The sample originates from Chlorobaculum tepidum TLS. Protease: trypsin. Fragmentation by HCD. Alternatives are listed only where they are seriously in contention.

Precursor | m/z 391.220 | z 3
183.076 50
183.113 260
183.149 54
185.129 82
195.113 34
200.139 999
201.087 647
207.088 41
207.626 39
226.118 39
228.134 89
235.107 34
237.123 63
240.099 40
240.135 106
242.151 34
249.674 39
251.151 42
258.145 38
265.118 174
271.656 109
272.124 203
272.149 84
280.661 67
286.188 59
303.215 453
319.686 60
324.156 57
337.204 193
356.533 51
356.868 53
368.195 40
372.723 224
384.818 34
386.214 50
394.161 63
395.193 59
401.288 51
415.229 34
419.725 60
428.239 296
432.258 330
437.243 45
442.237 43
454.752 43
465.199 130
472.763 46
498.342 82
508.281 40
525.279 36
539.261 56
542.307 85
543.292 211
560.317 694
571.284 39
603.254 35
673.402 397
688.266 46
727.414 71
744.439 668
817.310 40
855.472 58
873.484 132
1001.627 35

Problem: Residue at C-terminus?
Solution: R (arginine).

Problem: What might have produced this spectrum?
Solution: NIAEALQEKR
How sure: confident

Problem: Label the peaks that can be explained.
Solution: 183.076 -> int. AE-H2O | 185.129 -> int. IA | 200.139 -> a2 | 201.087 -> int. AE | 207.626 -> y3-H2O++ | 228.134 -> b2 | 240.135 -> int. EK-H2O | 242.151 -> int. LQ | 258.145 -> int. EK | 271.656 -> y4-H2O++ | 272.124 -> int. AEA | 272.149 -> y4-NH3++ | 280.661 -> y4++ | 286.188 -> y2-NH3 | 303.215 -> y2 | 337.204 -> y5++ | 372.723 -> y6++ | 415.229 -> y3-NH3 | 428.239 -> y7-H2O++ | 432.258 -> y3 | 437.243 -> y7++ | 472.763 -> y8++ | 542.307 -> y4-H2O | 543.292 -> y4-NH3 | 560.317 -> y4 | 673.402 -> y5 | 727.414 -> y6-NH3 | 744.439 -> y6 | 855.472 -> y7-H2O | 873.484 -> y7